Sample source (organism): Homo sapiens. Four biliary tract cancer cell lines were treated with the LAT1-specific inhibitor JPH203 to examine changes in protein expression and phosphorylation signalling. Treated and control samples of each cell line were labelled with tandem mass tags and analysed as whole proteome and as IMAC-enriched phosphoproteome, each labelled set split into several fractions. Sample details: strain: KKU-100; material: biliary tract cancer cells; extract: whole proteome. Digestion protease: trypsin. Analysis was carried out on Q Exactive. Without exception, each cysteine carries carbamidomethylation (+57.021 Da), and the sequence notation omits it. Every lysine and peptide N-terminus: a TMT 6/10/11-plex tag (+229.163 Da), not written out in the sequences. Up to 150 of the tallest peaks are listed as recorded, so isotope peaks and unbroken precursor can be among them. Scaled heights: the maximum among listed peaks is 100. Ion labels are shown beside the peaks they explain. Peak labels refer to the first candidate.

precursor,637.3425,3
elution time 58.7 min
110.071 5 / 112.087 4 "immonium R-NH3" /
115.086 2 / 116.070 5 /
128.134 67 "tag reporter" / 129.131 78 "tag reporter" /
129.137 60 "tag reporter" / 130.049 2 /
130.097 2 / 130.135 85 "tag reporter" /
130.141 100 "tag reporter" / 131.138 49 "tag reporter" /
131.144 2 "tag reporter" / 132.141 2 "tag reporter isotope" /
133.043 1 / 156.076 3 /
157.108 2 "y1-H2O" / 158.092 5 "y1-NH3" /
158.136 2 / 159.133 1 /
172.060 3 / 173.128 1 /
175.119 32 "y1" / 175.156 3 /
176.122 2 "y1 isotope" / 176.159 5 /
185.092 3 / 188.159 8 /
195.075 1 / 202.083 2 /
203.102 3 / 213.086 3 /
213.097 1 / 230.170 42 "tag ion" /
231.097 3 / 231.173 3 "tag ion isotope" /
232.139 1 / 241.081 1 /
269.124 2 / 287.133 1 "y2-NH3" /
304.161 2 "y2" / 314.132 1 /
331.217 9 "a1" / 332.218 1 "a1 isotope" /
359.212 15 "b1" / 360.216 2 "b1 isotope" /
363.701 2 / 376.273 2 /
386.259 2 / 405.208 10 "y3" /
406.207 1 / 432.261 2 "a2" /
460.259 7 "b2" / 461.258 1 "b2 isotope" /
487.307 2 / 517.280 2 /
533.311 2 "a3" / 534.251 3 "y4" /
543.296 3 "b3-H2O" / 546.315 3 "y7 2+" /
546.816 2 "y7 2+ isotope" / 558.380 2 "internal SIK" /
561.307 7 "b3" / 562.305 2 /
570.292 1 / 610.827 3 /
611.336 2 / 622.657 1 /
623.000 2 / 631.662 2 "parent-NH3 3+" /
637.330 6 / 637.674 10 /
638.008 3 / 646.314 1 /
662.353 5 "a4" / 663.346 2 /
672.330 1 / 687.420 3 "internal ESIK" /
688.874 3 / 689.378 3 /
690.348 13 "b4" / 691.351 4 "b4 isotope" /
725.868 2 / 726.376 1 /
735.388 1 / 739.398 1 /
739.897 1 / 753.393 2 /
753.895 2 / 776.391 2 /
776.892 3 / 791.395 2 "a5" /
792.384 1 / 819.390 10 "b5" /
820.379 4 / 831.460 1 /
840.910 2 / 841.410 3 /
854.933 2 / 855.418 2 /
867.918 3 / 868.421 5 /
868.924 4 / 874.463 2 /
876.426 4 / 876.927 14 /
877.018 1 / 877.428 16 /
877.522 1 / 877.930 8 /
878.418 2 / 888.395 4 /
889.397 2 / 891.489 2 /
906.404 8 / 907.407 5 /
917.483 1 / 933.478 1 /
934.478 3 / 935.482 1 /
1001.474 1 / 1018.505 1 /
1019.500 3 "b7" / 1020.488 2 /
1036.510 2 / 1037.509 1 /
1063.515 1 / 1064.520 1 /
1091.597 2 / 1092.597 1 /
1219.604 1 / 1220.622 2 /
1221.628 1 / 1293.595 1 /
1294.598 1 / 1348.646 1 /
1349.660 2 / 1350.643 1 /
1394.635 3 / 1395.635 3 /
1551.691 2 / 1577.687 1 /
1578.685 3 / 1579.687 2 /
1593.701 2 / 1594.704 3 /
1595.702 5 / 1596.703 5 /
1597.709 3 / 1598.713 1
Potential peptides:
#1 ETTEESIKETER	high
PTMs: only the fixed ones
Chemical formula: C74[13C]8H138N18[15N]2O31
Theoretical neutral mass: 1909.0046 Da
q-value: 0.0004
From protein: Guanine deaminase (GDA, Q9Y2T3)
Protein's organism: Homo sapiens